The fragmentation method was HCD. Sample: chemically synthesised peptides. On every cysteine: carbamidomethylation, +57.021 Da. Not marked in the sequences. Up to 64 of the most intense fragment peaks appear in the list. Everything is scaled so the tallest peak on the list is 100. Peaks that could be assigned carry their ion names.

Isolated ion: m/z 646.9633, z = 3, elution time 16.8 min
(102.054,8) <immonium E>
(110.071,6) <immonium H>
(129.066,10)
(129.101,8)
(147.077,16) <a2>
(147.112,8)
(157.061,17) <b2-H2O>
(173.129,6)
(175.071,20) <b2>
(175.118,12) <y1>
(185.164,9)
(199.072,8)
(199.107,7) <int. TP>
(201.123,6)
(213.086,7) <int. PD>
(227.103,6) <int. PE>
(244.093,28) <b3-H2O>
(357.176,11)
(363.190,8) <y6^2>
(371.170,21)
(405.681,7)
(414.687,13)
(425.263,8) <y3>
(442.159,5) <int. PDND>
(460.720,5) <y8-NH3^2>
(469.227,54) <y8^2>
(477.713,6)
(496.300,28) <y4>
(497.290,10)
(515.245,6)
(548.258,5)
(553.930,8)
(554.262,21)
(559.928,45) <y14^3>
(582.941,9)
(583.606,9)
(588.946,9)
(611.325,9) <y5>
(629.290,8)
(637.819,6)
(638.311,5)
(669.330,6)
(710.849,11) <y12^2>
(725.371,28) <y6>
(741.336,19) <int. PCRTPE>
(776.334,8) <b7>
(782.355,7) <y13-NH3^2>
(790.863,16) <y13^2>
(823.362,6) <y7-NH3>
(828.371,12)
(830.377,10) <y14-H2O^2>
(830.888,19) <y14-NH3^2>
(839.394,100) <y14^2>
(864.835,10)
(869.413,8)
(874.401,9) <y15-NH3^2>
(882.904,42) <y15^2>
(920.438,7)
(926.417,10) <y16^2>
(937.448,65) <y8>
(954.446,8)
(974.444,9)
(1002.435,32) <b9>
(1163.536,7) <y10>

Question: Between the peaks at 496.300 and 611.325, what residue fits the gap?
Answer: The match is aspartate (D): gap 115.025, residue mass 115.027.

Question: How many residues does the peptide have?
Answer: The peptide has 17 residues.

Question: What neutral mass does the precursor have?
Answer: Taking the proton mass 1.00728 off the m/z and then multiplying by 3 gives 1937.868 Da.

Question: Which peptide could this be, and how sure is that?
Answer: SSSPCRTPEPDNDAHLR
Estimated confidence: 99%